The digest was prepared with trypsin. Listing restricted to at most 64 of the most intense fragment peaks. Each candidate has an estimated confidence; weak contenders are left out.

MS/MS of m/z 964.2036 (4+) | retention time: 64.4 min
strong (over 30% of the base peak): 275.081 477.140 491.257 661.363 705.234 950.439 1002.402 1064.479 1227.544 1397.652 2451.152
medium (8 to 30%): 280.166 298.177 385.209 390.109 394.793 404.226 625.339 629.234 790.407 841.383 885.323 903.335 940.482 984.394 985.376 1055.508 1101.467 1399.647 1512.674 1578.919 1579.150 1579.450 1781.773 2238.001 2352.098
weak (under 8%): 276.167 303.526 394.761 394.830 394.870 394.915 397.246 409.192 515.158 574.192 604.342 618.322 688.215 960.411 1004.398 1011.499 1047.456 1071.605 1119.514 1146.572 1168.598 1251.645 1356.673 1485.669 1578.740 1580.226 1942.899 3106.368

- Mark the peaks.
  275.081,b2+
276.167,y2+
280.166,PTV-H2O internal
298.177,PTV internal
390.109,b3+
397.246,PTVV internal
404.226,y4+
477.140,b4+
491.257,y5+
574.192,b5+
604.342,y6+
625.339,PMPTVV internal
661.363,y7+
705.234,b6+
790.407,y8+
885.323,b8-H2O+
903.335,b8+
950.439,y9+
984.394,b9-H2O+
985.376,b9-NH3+
1002.402,b9+
1047.456,y10-NH3+
1064.479,y10+
1101.467,b10+
1119.514,y21++
1227.544,y11+
1397.652,y13+
1485.669,b14-H2O+
1512.674,y14+
1781.773,y17+

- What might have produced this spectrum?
  1) NC[Carbamidomethyl]DSPMPTVVSTLTISNVRPGDDGIYNC[Carbamidomethyl]EGLSGATR, 99%

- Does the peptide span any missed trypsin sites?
  No missed sites.

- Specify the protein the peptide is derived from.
  Low-density lipoprotein receptor (Ldl) (A0A3Q0KD55), residues 917 to 952; the same sequence is also encoded elsewhere (other genes: 2).

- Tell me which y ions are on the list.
  y2, y4, y5, y6, y7, y8, y9, y10, y11, y13, y14, y17 and y21.